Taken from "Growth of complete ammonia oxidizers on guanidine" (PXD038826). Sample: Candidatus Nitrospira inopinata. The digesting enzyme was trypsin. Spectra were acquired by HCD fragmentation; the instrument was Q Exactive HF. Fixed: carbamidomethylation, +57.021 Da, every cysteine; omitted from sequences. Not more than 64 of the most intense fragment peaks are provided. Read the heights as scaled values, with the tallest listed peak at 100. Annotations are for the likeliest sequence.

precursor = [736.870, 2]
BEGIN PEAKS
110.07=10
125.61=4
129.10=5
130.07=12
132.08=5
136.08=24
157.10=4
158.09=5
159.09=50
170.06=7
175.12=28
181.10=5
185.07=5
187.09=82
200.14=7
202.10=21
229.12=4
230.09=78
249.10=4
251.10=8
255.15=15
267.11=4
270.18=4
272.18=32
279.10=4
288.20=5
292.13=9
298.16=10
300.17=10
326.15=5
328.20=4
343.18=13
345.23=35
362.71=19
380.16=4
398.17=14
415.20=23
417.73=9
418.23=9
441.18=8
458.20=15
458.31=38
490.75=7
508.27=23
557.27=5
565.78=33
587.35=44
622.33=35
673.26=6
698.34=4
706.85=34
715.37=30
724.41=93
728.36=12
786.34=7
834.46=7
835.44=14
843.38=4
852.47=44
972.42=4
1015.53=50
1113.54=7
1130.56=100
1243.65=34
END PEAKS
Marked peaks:
175.12,y1 +R
288.20,y2 +L
345.23,y3 +G
458.31,y4 +I
587.35,y5 +E
724.41,y6 +H
362.71,y6 2+
852.47,y7 +Q
1015.53,y8 +Y
508.27,y8 2+
1130.56,y9 +D
565.78,y9 2+
1243.65,y10 +L
622.33,y10 2+
230.09,b1 +[+43.0058]-W
343.18,b2 +L
458.20,b3 +D
158.09,y1-NH3
328.20,y3-NH3
834.46,y7-H2O
835.44,y7-NH3
417.73,y7-H2O 2+
418.23,y7-NH3 2+
1113.54,y9-NH3
557.27,y9-NH3 2+
202.10,a1
728.36,prec-NH3 2+
229.12,internal LD
249.10,internal HE-H2O
251.10,internal DY-CO
267.11,internal HE
279.10,internal DY
292.13,internal YQ
110.07,immonium H
136.08,immonium Y
159.09,immonium W
Possible sequences: {"[+43.0058]-WLDYQHEIGLR": "75%"}
Measured neutral mass: 1471.725 Da